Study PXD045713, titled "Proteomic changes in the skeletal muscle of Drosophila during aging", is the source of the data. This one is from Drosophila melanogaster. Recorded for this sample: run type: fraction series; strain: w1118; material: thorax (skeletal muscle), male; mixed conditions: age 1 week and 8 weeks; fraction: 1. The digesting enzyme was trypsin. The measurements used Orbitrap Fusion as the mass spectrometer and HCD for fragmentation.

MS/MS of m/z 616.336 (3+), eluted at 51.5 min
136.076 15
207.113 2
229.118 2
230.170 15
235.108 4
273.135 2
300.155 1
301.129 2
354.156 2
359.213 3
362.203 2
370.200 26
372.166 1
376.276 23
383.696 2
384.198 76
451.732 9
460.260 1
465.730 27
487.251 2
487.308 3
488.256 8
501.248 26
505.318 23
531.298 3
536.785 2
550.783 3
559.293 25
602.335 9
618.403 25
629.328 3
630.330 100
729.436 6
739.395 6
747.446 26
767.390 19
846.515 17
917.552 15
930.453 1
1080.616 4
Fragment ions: immonium Y 136.076 | YA-CO internal 207.113 | VE internal 229.118 | whole tag 230.170 | YA internal 235.108 | HY-CO internal 273.135 | AVE internal 300.155 | HY internal 301.129 | b1 359.213 | AHY internal 372.166 | y1 376.276 | b5 2+ 384.198 | a2 460.260 | b6 2+ 465.730 | y2-H2O 487.308 | b2 488.256 | b7 2+ 501.248 | y2 505.318 | a3 531.298 | b8 2+ 550.783 | b3 559.293 | a4 602.335 | y3 618.403 | b4 630.330 | y4-H2O 729.436 | a5 739.395 | y4 747.446 | b5 767.390 | y5 846.515 | y6 917.552 | b6 930.453 | y7 1080.616
Match: (tmt)-EEAAHYAVELEK(tmt)
Confidence in the match: secure
Other candidates: none found
Elemental formula: C77[13C]8H133N17[15N]2O26; Monoisotopic mass: 1845.9878 Da; Bonds covered: 11 of 11; Source protein: Bruchpilot, isoform N (brp, A0ACD4DAP6); Location: 1521-1532; Stretches of unproven order: none